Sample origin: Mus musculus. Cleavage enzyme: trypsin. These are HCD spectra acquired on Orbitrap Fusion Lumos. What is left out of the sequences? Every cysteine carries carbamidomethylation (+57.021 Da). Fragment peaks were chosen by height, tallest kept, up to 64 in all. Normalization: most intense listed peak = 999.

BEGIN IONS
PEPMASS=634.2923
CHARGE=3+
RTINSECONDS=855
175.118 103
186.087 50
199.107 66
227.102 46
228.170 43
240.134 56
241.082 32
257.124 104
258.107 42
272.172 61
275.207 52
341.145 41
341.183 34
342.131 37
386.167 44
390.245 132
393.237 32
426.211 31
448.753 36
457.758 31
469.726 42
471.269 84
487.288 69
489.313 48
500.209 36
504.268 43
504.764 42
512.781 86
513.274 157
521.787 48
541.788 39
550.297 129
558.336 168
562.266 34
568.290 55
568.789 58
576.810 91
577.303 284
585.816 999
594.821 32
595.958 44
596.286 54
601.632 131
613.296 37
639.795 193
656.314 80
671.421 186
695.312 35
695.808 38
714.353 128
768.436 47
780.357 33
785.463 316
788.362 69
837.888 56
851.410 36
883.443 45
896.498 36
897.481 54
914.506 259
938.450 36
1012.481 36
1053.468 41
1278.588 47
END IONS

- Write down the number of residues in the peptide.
  Peptide length = 16 residues.

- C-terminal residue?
  Arginine, written R.

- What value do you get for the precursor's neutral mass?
  Neutral mass: 1899.855 Da; formula: (m/z − 1.00728) × 3.

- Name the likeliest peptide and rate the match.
  1. KVS[Phospho]VEPQDSHQDAQPR [0.99]

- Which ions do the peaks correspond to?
  175.118: y1, 228.170: b2, 272.172: y2, 341.145: int PQD, 426.211: y7++, 469.726: y8++, 471.269: y4, 568.290: y5-H2O, 601.632: precursor-H3PO4+++, 639.795: y11++, 695.312: y12-H2O++, 695.808: y12-NH3++, 714.353: y6, 788.362: y14-H3PO4++, 837.888: y15-H3PO4++, 851.410: y7, 938.450: y8, 1053.468: y9, 1278.588: y11

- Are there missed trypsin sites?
  1, on the C-terminal side of K1.

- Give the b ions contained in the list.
  b2.

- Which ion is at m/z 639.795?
  Identity of m/z 639.795: y11++ - the last 11 residues (PQDSHQDAQPR), charge 2+.